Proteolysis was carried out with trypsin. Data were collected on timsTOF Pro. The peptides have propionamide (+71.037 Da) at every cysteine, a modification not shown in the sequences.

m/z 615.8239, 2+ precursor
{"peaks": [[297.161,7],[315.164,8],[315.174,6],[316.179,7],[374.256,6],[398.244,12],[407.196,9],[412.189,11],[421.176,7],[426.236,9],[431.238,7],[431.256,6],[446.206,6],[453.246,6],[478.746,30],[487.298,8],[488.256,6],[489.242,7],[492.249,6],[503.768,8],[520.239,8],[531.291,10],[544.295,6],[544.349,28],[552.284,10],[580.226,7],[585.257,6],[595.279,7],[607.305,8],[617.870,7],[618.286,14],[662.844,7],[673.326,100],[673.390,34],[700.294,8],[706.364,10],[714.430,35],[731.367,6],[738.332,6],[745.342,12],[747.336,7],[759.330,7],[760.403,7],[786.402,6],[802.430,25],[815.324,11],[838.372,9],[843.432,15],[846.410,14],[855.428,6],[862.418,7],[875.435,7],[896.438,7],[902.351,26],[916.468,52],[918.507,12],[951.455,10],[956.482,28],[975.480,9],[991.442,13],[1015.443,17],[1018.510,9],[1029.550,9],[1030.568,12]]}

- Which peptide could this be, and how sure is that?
  SNLNEELGQVK, probability 99%

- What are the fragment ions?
  b3-H2O at 297.161, b3 at 315.164, b4-NH3 at 412.189, y4 at 431.256, y5 at 544.349, p-NH3 2+ at 607.305, y6 at 673.390, y7 at 802.430, y8 at 916.468, y9 at 1029.550

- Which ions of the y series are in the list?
  y4, y5, y6, y7, y8 and y9.

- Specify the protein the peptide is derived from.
  Phospholipid-transporting ATPase IB (ATP8A2, Q9NTI2), residues 413 to 423; number of other genes with the same peptide: 1.

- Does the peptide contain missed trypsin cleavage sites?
  There are none.

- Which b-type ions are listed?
  b3.